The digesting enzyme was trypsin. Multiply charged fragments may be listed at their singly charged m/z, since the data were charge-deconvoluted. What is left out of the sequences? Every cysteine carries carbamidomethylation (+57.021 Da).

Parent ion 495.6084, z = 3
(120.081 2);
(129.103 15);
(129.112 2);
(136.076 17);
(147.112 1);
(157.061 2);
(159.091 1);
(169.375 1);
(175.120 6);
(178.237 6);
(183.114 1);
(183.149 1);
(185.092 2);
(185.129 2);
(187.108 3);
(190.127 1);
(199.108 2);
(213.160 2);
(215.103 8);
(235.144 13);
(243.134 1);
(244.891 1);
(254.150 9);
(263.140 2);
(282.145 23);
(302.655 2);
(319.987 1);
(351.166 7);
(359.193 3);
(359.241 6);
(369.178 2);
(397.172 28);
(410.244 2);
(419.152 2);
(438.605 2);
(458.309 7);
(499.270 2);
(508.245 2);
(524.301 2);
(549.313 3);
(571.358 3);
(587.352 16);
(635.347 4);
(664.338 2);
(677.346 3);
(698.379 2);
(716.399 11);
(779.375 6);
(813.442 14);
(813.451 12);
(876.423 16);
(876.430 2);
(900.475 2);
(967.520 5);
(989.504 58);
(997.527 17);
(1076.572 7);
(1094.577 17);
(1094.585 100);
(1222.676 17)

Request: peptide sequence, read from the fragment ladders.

Precursor: m/z 495.6084; charge: 3+; neutral mass: 1483.803 Da.

Start at 19.018 (water plus a proton) and follow the y series from the C-terminus:
y1 175.120: +156.102 = R
y3 359.241: +184.121 = a gap consistent with A + L/I
y4 458.309: +99.068 = V
y5 587.352: +129.043 = E
y6 716.399: +129.047 = E
y7 813.451: +97.052 = P
y8 900.475: +87.024 = S
y9 997.527: +97.052 = P
y10 1094.585: +97.058 = P
y11 1222.676: +128.091 = K
Last y -> MH+ (whole peptide): 262.13 = a gap consistent with V + Y

Reading, N- to C-terminus: [262.13 Da]KPPSPEEV[184.121 Da]R (unresolved stretches are given as masses).

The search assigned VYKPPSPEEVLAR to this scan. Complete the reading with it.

262.13 = VY (calculated 262.132)
184.121 = LA (calculated 184.121)
Peptide mass: 1483.803 Da (calculated).

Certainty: very strong, 99%
Assigned peaks: 1094.585 y_10+ | 282.145 internal PPS | 136.076 immonium Y | 997.527 y_9+ | 1222.676 y_11+ | 587.352 y_5+ | 235.144 a_2+ | 813.451 y_7+ | 716.399 y_6+ | 458.309 y_4+ | 1076.572 y_10-H2O+ | 359.241 y_3+ | 175.120 y_1+ | 263.140 b_2+ | 900.475 y_8+ | 185.092 internal PS | 499.270 y_9++ | 698.379 y_6-H2O+ | 129.112 immonium R | 185.129 internal LA | 410.244 internal KPPS | 213.160 internal VL